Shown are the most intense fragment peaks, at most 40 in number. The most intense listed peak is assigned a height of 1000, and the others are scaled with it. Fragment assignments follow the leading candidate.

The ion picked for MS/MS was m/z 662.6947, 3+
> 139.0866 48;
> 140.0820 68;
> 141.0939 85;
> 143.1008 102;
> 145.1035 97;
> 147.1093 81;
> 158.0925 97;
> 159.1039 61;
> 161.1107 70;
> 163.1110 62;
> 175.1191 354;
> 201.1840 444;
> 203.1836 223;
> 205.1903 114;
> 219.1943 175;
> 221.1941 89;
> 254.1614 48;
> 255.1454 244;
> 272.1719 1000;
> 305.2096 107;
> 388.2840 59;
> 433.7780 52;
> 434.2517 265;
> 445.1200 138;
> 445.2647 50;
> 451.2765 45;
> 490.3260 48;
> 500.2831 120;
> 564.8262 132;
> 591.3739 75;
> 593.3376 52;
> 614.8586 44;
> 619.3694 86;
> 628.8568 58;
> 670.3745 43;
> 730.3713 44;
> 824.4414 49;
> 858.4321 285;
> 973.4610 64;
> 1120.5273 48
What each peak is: 175.12 y1, 272.17 y2, 500.28 y4, 730.37 y6, 858.43 y8, 973.46 y9, 1120.53 y10, 434.25 b1, 433.78 b2²⁺, 564.83 b4²⁺, 593.34 b5²⁺, 628.86 b6²⁺, 158.09 y1-NH3, 254.16 y2-H2O, 255.15 y2-NH3, 670.37 b7-H2O²⁺, 305.21 tag ion
Candidates: {"[iTRAQ8plex]-EK[iTRAQ8plex]FDGATEVEPR": "99%"}
Modified residues: an iTRAQ 8-plex tag on the N-terminus and an iTRAQ 8-plex tag on K2 | Formula: C73[13C]14H140N22[15N]2O28 | Backbone bonds with an ion: 9 of 11 | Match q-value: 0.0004 | Order not fixed by the main ion series: T7-E8, V9-E10

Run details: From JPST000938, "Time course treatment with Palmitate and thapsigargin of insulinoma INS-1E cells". Sample: Rattus rattus. Experimental condition: material: INS-1E insulinoma cells; strain: INS-1E. The peptides result from digestion with trypsin. Peptides were fragmented with HCD and the spectra were recorded on LTQ Orbitrap Velos.